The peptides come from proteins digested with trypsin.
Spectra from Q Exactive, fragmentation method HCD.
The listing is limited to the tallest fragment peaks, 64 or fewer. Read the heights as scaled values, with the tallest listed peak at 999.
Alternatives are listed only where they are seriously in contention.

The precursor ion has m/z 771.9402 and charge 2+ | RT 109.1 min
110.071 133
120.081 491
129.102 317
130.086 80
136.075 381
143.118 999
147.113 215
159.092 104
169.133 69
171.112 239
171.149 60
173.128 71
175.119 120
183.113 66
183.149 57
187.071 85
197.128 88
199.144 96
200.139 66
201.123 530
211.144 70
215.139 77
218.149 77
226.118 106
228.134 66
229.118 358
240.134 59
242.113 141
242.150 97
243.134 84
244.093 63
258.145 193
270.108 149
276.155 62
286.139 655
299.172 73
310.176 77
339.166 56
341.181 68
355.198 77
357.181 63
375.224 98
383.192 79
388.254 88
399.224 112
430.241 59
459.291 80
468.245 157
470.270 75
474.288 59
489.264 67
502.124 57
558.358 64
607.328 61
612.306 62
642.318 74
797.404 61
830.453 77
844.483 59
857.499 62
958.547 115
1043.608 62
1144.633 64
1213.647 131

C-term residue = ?
Lysine (K).

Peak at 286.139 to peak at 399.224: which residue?
The gap is 113.085, which matches leucine or isoleucine (L/I), residue mass 113.084.

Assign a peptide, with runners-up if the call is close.
[+57.0215]-LDLSVTEAVVAGIAK
Certainty: good

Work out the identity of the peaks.
129.102: y1-H2O+
130.086: y1-NH3+
143.118: a1+
147.113: y1+
171.112: b1+
171.149: int(VV-CO)
199.144: int(VV)
200.139: y2-H2O+
201.123: y2-NH3+
218.149: y2+
228.134: int(VAG)
229.118: int(DL)
242.150: int(AGI)
258.145: a2+
286.139: b2+
388.254: y4+
399.224: b3+
459.291: y5+
468.245: b4-H2O+
558.358: y6+
797.404: b7-H2O+
857.499: y9+
958.547: y10+

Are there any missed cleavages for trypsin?
Count: 0.

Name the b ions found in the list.
b1, b2 and b3.